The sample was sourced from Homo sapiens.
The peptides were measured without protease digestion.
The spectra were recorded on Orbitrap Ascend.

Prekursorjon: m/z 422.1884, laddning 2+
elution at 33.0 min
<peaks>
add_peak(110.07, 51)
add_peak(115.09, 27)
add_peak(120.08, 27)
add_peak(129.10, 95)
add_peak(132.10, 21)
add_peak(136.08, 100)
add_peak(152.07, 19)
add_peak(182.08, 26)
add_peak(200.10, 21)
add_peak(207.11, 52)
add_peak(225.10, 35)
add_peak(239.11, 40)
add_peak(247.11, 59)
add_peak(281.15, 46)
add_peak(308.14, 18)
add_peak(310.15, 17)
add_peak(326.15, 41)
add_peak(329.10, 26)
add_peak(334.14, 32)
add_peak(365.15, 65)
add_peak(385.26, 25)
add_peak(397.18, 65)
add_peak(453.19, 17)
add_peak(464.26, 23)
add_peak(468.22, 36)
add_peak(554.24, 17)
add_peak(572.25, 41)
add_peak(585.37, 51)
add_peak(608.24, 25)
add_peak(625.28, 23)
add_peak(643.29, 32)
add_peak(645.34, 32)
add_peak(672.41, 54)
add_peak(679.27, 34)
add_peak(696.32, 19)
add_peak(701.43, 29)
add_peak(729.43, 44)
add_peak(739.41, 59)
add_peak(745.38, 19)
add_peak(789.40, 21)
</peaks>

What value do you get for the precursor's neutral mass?
M = (m/z − 1.00728) × 2 = 842.362 Da.

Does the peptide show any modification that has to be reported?
Yes. What should be reported: acetylation on the N-terminus.

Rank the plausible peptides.
[+42.0106]-SAATHSPM
ID confidence: near certain
Close rivals: -

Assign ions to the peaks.
imm H at 110.07 | y2 at 247.11 | y3 at 334.14 | y4-H2O at 453.19 | y5-H2O at 554.24 | y5 at 572.25 | y6-H2O at 625.28 | y6 at 643.29 | y7-H2O at 696.32

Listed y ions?
y2, y3, y5 and y6.

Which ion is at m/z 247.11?
m/z 247.11 corresponds to y2, i.e. the last 2 residues (PM), charge 1+.